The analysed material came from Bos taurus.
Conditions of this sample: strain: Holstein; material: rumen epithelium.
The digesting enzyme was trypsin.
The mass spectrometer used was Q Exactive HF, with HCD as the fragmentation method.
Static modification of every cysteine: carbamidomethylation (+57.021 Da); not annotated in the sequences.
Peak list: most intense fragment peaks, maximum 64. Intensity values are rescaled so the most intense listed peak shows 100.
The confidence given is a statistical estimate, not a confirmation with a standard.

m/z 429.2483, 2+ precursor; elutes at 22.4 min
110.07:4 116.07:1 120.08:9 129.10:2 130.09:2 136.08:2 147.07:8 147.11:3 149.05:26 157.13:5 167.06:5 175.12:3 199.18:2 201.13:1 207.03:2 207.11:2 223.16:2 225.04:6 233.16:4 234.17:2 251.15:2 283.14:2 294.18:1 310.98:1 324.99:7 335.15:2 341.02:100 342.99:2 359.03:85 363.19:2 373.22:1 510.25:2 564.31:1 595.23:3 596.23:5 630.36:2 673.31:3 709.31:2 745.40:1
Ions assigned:
147.11,y1
294.18,y2
251.15,b2
564.31,b5
129.10,y1-H2O
130.09,y1-NH3
110.07,imm. H
120.08,imm. F
Candidates, best first:
* HLLEAFK	fairly high, 90%
Calculated mass: 856.4807 Da
Error: +1.6 ppm
Intensity explained: 8%
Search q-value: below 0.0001
Organism: Bos taurus
Stretches of unproven order: H1-L2, L3-A5